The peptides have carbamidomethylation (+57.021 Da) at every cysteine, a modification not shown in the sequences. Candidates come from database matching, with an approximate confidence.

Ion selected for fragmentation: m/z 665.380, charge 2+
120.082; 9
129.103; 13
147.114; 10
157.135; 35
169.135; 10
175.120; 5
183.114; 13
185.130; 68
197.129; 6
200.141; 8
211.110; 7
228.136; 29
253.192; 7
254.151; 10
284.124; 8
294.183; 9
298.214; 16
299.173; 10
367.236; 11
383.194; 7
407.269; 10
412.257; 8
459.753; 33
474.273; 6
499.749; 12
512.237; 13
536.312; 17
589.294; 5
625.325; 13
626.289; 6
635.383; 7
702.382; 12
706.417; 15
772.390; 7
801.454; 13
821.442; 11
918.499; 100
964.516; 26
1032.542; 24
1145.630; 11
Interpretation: LALNPDAVELFK
Probability correct: 0.99
PTMs: none
Monoisotopic mass: 1328.7340 Da
Intensity explained: 76%
Backbone bonds with an ion: 10 of 11
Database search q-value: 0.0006
Residues whose order the peaks leave open: L1-A2
Annotated peaks: imm. F at 120.082; y1-H2O at 129.103; y1 at 147.114; a2 at 157.135; b2 at 185.130; internal LN-CO at 200.141; internal LN at 228.136; internal PDA at 284.124; y2 at 294.183; b3 at 298.214; internal ALN at 299.173; internal PDAV at 383.194; y3 at 407.269; b4 at 412.257; y8 2+ at 459.753; internal PDAVE at 512.237; y4 at 536.312; internal PDAVEL at 625.325; y5 at 635.383; y6 at 706.417; y7 at 821.442; y8 at 918.499; y9 at 1032.542; y10 at 1145.630

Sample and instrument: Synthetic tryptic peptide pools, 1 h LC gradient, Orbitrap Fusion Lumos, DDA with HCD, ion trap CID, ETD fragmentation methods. Sample conditions: run type: standard; material: synthetic tryptic peptide pool. Peptides were fragmented with HCD. Material: synthetic peptides.